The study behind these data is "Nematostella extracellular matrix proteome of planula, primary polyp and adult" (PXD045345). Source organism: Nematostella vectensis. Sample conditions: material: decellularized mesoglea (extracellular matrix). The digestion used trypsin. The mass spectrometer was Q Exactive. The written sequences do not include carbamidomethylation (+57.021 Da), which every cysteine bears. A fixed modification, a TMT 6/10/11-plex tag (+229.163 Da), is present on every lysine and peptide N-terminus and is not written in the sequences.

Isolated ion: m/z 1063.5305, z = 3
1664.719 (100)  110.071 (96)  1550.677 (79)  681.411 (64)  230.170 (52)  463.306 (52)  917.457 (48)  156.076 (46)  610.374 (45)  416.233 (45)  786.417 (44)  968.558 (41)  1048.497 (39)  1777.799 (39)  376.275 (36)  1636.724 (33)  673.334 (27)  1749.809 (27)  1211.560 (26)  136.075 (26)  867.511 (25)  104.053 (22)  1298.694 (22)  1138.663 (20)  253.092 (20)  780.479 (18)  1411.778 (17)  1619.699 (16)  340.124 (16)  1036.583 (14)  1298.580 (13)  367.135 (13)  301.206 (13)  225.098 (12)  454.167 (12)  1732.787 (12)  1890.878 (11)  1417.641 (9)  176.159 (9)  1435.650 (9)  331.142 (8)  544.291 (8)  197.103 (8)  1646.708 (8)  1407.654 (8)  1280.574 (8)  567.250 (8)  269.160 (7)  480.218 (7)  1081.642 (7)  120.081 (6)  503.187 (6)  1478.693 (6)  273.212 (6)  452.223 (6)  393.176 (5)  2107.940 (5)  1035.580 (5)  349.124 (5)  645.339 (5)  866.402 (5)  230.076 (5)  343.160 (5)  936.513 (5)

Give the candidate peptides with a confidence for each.
ADQELMMYSHDNIICGITSVAFSK (high, 99%)

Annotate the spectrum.
104.053 -> imm(M), 110.071 -> imm(H), 120.081 -> imm(F), 136.075 -> imm(Y), 197.103 -> int. SH-CO, 225.098 -> int. SH, 230.076 -> int. DN, 230.170 -> whole tag, 253.092 -> int. HD, 273.212 -> a1, 301.206 -> b1, 331.142 -> int. ICG, 340.124 -> int. SHD, 343.160 -> int. DNI, 367.135 -> int. HDN, 376.275 -> y1, 416.233 -> b2, 454.167 -> int. SHDN, 463.306 -> y2, 480.218 -> int. HDNI, 503.187 -> int. YSHD, 544.291 -> b3, 610.374 -> y3, 645.339 -> a4, 673.334 -> b4, 681.411 -> y4, 780.479 -> y5, 786.417 -> b5, 867.511 -> y6, 917.457 -> b6, 968.558 -> y7, 1048.497 -> b7, 1081.642 -> y8, 1138.663 -> y9, 1211.560 -> b8, 1280.574 -> b9-H2O, 1298.580 -> b9, 1298.694 -> y10, 1407.654 -> a10, 1411.778 -> y11, 1417.641 -> b10-H2O, 1435.650 -> b10, 1550.677 -> b11, 1636.724 -> a12, 1646.708 -> b12-H2O, 1664.719 -> b12, 1749.809 -> a13, 1777.799 -> b13, 1890.878 -> b14, 2107.940 -> b16

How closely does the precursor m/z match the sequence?
The calculated m/z equals 1063.5325; accordingly, the error equals -1.9 ppm.

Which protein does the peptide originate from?
Uncharacterized protein (NEMVEDRAFT_v1g105798, A7S5Z1), residues 257 to 280.

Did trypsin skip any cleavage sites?
None.

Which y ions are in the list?
y1, y2, y3, y4, y5, y6, y7, y8, y9, y10 and y11.